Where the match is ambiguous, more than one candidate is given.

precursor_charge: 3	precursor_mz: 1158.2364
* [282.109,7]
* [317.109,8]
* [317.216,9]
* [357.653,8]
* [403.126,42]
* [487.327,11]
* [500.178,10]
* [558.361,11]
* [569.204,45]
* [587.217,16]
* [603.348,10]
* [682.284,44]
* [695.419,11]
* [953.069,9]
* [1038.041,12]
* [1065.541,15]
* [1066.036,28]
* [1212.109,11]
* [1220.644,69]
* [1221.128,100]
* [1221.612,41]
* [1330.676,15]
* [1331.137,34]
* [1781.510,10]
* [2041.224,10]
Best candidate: (+42.01)-MNDPSLLGYPNVGPQQQQQQQQQQHAGLLGK, 90%
Modified residues: acetylation on the N-terminus; Formula: C148H234N46O49S; Error: -2.3 ppm; Cleavages seen: 10 of 30; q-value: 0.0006; From protein: CCR4-Not complex 3'-5'-exoribonuclease subunit Ccr4 (CCR4, P31384); Position in protein: 1-31; Observed mass: 3471.687 Da; Residues the ladder does not order: M1-D3, G8-Y9, P10-V12, G13-Q24, G27-L28, L29-K31
Fragment annotation:
y3+ 317.216
b3+ 403.126
y5+ 487.327
b4+ 500.178
y6+ 558.361
b5-H2O+ 569.204
b5+ 587.217
b6-H2O+ 682.284
y7+ 695.419
y19++ 1065.541
y19++ 13C 1066.036
y22-NH3++ 1212.109
y22++ 1220.644
y24++ 1330.676

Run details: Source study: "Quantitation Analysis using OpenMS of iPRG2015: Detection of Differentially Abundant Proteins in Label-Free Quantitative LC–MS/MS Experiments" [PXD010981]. Species of origin: Saccharomyces cerevisiae. Sample conditions: strain: S288c (ATCC 204508); material: tryptic digest of whole cells with spiked-in protein digests; spike-in mixture: sample 1. The digest was prepared with trypsin. How were the spectra acquired? On Q Exactive, using HCD.